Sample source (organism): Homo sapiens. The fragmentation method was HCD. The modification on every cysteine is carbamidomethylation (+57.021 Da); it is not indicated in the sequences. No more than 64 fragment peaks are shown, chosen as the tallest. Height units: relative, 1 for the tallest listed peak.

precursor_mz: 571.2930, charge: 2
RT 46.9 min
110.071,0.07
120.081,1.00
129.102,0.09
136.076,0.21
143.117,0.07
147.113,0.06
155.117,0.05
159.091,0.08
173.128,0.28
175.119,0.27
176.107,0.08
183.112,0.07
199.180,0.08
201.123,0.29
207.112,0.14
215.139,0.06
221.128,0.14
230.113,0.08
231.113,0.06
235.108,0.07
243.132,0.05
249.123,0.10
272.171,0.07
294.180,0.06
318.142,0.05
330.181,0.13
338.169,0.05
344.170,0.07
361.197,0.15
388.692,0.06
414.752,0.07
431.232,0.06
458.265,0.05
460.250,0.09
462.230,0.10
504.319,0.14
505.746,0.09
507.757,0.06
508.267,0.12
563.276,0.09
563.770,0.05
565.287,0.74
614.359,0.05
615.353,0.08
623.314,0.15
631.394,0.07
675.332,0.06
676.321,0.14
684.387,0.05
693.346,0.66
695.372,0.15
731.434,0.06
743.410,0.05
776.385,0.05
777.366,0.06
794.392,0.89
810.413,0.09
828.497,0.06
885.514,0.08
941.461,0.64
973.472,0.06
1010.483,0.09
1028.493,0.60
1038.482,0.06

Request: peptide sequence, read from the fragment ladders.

Given a precursor m/z of 571.2930 and a charge of 2+, the neutral mass equals 1140.571 Da.

Take water plus a proton (19.018) as the start and read the y series from the C-terminus:
y1 175.119: +156.101 = R
y2 361.197: +186.078 = W
y3 508.267: +147.070 = F
y4 565.287: +57.020 = G
y5 693.346: +128.059 = Q
y6 794.392: +101.046 = T
y7 941.461: +147.069 = F
y8 1028.493: +87.032 = S
Difference between MH+ and the last y ion: 113.09 = L/I

The sequence assigned to this spectrum is LSFTQGFWR, and its computed mass is 1140.572 Da. The masses do not tell L from I, so that choice is not read from the ladders.

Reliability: 99%
Annotation: 120.081 -> immonium F, 159.091 -> immonium W, 173.128 -> a2, 175.119 -> y1, 183.112 -> b2-18, 201.123 -> b2, 207.112 -> int SF-28, 221.128 -> int FT-28, 230.113 -> int TQ, 231.113 -> int FT-18, 235.108 -> int SF, 249.123 -> int FT, 330.181 -> b3-18, 344.170 -> y2-17, 361.197 -> y2, 388.692 -> y6-18(2+), 431.232 -> b4-18, 462.230 -> y7-18(2+), 505.746 -> y8-18(2+), 508.267 -> y3, 565.287 -> y4, 676.321 -> y5-17, 693.346 -> y5, 776.385 -> y6-18, 777.366 -> y6-17, 794.392 -> y6, 941.461 -> y7, 1010.483 -> y8-18, 1028.493 -> y8